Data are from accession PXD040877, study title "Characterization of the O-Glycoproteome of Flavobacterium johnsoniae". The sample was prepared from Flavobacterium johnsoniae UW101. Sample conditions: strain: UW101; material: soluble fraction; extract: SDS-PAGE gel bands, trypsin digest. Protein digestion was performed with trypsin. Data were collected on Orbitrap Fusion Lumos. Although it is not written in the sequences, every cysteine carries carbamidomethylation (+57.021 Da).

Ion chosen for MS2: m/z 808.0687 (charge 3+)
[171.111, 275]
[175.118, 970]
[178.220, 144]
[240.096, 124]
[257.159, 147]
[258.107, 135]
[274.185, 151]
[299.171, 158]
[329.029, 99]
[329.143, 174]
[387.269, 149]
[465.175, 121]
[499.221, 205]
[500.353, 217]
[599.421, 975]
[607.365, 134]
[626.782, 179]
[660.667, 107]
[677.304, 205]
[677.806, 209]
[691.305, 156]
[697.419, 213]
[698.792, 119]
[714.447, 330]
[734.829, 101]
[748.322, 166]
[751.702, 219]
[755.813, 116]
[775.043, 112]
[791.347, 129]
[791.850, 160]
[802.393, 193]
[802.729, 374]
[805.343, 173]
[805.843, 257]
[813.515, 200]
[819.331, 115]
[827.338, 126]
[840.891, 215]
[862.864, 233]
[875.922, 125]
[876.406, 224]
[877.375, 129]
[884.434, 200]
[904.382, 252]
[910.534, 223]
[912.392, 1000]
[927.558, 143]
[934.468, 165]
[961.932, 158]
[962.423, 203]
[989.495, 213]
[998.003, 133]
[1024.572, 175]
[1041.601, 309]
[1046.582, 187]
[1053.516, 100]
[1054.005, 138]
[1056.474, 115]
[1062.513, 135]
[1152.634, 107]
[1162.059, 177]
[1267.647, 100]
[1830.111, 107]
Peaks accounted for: y1 +R (175.118), y2 +V (274.185), y3 +L (387.269), y4 +I (500.353), y5 +V (599.421), y6 +D (714.447), y7 +V (813.515), y8 +N (927.558), y9 +N (1041.601), y15++ (884.434), y17++ +QV (998.003), y18++ +E (1062.513), y20++ +AQ (1162.059), y20+++ (775.043), b2 +VA (171.111), b3 +Q (299.171), y2-NH3 (257.159), y6-NH3 (697.419), y8-NH3 (910.534), y9-NH3 (1024.572), y15-NH3++ (875.922), y18-H2O++ (1053.516), y18-NH3++ (1054.005), prec-NH3+++ (802.393), int(QE-H2O) (240.096), int(QE) (258.107), int(AQE) (329.143), prec-NH3+++ iso1 (802.729)
Candidate: VAQEQVANFINENNVDVILVR plus a calcium ion in place of two protons (+37.947 Da), site not determined (strong, 90%)
From protein: D-isomer specific 2-hydroxyacid dehydrogenase, NAD-binding (Fjoh_2461, A5FH27) | Location: 29-49 | Species: Flavobacterium johnsoniae | Neutral mass: 2421.184 Da